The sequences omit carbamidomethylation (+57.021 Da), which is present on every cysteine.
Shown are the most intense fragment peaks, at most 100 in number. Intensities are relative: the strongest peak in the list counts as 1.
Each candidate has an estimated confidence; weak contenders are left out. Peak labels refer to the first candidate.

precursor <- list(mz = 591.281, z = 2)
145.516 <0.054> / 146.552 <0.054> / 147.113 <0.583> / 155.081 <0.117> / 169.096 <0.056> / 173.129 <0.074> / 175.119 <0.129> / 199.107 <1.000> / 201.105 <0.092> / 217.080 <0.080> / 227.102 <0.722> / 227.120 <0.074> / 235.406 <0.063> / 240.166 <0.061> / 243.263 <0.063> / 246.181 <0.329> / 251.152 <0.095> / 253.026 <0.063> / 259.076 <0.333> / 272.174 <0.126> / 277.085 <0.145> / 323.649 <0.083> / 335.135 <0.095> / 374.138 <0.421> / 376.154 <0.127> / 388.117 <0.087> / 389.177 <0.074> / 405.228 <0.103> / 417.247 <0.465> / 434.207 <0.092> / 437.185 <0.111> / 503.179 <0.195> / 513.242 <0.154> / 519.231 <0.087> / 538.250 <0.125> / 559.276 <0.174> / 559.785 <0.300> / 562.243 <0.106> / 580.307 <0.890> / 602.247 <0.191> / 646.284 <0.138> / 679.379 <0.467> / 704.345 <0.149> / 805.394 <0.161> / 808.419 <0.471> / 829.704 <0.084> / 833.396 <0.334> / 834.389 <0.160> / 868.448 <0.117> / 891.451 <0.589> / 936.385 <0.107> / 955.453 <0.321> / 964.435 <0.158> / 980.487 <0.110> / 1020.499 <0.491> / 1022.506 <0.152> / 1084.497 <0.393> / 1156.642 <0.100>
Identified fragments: 147.113: y1 +K; 246.181: y2 +V; 417.247: y4 +GN; 580.307: y5 +Y; 679.379: y6 +V; 808.419: y7 +E; 955.453: y8 +M(+15.99); 1084.497: y9 +E; 227.102: b2 +PE; 374.138: b3 +M(+15.99); 503.179: b4 +E; 602.247: b5 +V; 936.385: b8 +YGN; 891.451: y8-CH4SO; 1020.499: y9-CH4SO; 538.250: b5-CH4SO; 199.107: a2; 559.276: parent-CH4SO++; 259.076: internal EM(+15.99)-H2O; 277.085: internal EM(+15.99); 335.135: internal YGN; 376.154: internal M(+15.99)EV
Possible peptides:
- PEM(+15.99)EVYGNVK, probability 0.99
Calculated monoisotopic mass: 1180.5434 Da
Explained intensity: 68%
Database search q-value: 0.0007
Organism: Bdellovibrio bacteriovorus

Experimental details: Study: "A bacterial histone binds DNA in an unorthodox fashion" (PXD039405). The sample: organism: Bdellovibrio bacteriovorus; material: cells; extract: whole cell extract; method: Q Exactive, HCD, 120 min gradient. Peptides were generated by digestion with trypsin. Fragmented by HCD.